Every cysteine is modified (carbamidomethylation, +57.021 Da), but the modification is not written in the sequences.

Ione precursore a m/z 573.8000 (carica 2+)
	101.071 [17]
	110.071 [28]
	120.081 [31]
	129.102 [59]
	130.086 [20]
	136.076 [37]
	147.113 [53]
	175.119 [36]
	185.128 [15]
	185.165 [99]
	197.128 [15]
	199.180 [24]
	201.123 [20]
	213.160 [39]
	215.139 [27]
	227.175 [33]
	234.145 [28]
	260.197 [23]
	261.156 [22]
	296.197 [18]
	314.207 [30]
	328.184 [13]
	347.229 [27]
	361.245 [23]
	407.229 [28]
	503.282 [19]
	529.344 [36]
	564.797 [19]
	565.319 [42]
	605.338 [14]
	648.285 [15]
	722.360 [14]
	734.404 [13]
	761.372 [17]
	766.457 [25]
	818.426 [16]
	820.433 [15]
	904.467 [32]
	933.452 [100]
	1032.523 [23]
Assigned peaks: 110.071 is imm. H; 120.081 is imm. F; 129.102 is y1-H2O; 130.086 is y1-NH3; 136.076 is imm. Y; 147.113 is y1; 215.139 is a2; 407.229 is y3; 564.797 is parent-H2O^2+; 722.360 is b7-H2O; 904.467 is y8
Peptide call: ELGFHGVPYK, 90%
Elemental formula: C55H79N13O14 | Matched intensity: 30% | Measured neutral mass: 1145.585 Da | Residues whose order the peaks leave open: E1-L2, G3-V7, P8-Y9

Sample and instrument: The material is from Nicotiana benthamiana. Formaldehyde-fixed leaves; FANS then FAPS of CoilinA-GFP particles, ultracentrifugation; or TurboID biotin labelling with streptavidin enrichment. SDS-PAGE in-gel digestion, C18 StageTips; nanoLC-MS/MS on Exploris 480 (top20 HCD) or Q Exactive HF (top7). Experimental condition: material: leaf nuclear fractions and isolated Cajal bodies; extract: fluorescence-activated sorted nuclei and particles, crosslink reversed; method: label-free, Orbitrap Exploris 480, top20 HCD; pooled peak list. Proteins were proteolysed with trypsin. Fragment peaks have been charge-reduced to 1+ wherever their charge could be determined.